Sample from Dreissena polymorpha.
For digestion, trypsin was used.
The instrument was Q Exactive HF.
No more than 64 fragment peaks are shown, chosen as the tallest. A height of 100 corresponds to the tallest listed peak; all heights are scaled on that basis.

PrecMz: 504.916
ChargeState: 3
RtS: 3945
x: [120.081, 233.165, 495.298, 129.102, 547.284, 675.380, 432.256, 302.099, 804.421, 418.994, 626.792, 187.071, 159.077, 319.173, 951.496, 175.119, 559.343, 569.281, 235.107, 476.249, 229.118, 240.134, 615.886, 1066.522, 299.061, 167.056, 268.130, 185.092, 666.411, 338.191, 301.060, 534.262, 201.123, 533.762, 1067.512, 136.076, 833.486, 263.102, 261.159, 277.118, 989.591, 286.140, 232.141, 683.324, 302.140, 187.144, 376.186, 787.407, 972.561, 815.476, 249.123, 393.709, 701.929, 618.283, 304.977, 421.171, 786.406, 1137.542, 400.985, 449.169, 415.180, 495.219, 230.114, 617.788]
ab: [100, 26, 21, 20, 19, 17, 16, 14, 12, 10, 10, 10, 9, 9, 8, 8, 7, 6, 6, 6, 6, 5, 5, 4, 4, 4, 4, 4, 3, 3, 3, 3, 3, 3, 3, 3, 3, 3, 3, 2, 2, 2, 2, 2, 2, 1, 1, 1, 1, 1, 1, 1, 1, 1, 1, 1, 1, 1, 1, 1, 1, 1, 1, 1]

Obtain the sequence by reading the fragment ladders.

Precursor: m/z 504.916; charge: 3+; neutral mass: 1511.726 Da.

y ladder as read from the C-terminus, with water plus a proton (19.018) as the base:
y1 175.119: +156.101 = R
y2 232.141: +57.022 = G
y3 319.173: +87.032 = S
y4 432.256: +113.083 = L/I
y5 547.284: +115.028 = D
y6 675.380: +128.096 = K
y7 804.421: +129.041 = E
y8 951.496: +147.075 = F
y9 1066.522: +115.026 = D
y10 1137.542: +71.020 = A
Intact peptide (MH+) less the final y ion: 375.19 = an open gap

Here is the b series, read from the N-terminus and starting from a proton (1.007):
b2 261.159: +260.152 = maybe F + L/I; order not shown
b3 376.186: +115.027 = D

The steps fix (260.152 Da)DADFEKDLSGR, where a mass stands for residues that they leave open. I and L are not distinguished.

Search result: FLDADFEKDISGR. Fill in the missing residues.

- FL: calculated 260.152, observed 260.152
Peptide mass: 1511.726 Da (calculated).

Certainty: 99%
Fragment ions: [(175.119, "y1"), (232.141, "y2"), (319.173, "y3"), (432.256, "y4"), (547.284, "y5"), (675.380, "y6"), (338.191, "y6(2+)"), (804.421, "y7"), (951.496, "y8"), (476.249, "y8(2+)"), (1066.522, "y9"), (533.762, "y9(2+)"), (1137.542, "y10"), (569.281, "y10(2+)"), (626.792, "y11(2+)"), (261.159, "b2"), (376.186, "b3"), (786.406, "y7-H2O"), (393.709, "y7-H2O(2+)"), (617.788, "y11-H2O(2+)"), (618.283, "y11-NH3(2+)"), (233.165, "a2"), (159.077, "int DA-CO"), (187.071, "int DA"), (201.123, "int IS"), (229.118, "int LD"), (235.107, "int DF-CO"), (249.123, "int FE-CO"), (263.102, "int DF"), (277.118, "int FE"), (302.099, "int DAD"), (415.180, "int LDAD"), (449.169, "int DADF"), (120.081, "imm F"), (534.262, "y9(2+) iso1")]